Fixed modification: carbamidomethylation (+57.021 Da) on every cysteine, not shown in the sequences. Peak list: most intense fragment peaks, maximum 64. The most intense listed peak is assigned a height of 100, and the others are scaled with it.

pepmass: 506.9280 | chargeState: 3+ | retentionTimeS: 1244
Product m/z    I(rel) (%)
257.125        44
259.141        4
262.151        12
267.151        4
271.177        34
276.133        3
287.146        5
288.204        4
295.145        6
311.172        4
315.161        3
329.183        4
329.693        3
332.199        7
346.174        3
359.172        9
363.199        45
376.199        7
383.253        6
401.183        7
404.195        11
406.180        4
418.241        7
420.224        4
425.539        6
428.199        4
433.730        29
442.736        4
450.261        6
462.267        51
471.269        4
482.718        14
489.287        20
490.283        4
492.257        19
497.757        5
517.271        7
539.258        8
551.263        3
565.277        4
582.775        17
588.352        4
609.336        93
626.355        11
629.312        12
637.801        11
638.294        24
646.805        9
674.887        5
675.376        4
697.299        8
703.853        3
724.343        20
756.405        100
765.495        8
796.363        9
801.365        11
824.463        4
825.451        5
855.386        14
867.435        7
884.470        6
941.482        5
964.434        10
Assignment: LLQSLYGDHPYGR
Confidence: secure, 99%
Molecular formula: C69H103N19O20
Matched intensity: 18%
Source protein: Peptidase, M16 (Pitrilysin) family (MXAN_1624, Q1DBU7)
Protein's organism: Myxococcus xanthus
Observed mass: 1517.762 Da
Matched peaks:
y4 492.257
y5 629.312
y5^2+ 315.161
y7 801.365
y7^2+ 401.183
y8 964.434
y8^2+ 482.718
y9^2+ 539.258
y10^2+ 582.775
y11^2+ 646.805
y11-H2O^2+ 637.801
y11-NH3^2+ 638.294
Probably mixed in: AGQFFVTSR, charge 2, m/z 506.76; its peaks: b3 257.125, y2 262.151, y3 363.199, b4 404.195, y4 462.267, b5 551.263, y5 609.336, y6 756.405, y8 941.482

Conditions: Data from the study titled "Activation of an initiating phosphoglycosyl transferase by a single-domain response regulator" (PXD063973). This one is from Myxococcus xanthus DK 1622. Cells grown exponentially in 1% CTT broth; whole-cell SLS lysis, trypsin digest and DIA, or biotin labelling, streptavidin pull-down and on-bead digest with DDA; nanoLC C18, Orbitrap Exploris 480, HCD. Experimental condition: strain: DK1622 background; material: cells. Cleavage enzyme: trypsin. Acquisition details: instrument Orbitrap Exploris 480, fragmentation HCD.